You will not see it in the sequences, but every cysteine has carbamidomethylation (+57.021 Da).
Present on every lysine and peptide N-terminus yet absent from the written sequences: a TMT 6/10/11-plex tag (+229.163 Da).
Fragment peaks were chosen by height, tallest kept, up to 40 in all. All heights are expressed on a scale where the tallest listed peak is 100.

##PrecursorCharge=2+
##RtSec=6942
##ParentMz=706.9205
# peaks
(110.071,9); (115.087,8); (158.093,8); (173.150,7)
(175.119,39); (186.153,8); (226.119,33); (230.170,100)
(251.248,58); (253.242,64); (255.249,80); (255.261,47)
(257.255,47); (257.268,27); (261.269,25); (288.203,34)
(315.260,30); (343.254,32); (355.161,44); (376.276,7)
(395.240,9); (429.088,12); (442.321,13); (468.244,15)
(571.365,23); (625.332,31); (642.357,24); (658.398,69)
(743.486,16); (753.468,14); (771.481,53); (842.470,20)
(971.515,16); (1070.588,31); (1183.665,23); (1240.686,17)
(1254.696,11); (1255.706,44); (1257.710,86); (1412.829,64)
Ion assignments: 175.119 y1 +R; 288.203 y2 +I; 642.357 y5 +PQE; 842.470 y7 +SL; 971.515 y8 +E; 1070.588 y9 +V; 343.254 b1 +L; 442.321 b2 +V; 571.365 b3 +E; 658.398 b4 +S; 771.481 b5 +L; 158.093 y1-NH3; 625.332 y5-NH3; 753.468 b5-H2O; 315.260 a1; 743.486 a5; 1412.829 p; 355.161 int. PQE; 468.244 int. LPQE; 230.170 whole tag
Leading candidate: LVESLPQEIR - very strong
Modified residues: only the fixed ones | Precursor error: +1.9 ppm | Matched intensity: 52% | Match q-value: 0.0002 | Protein: Large ribosomal subunit protein bL12m (A0A3Q2CNU8) | Location: 161-170 | Order taken from the database: P6-E8

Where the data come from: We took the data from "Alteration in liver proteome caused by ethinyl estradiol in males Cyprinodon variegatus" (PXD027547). Organism: Cyprinodon variegatus. Conditions of this sample: run type: fraction series; material: liver; sex: male; TMT mix: 5 ethinyl estradiol 100 ng/L pools and 5 solvent control (DMSO) pools; time: 7 days exposure. For digestion, trypsin was used. For these measurements the instrument was LTQ Orbitrap Elite.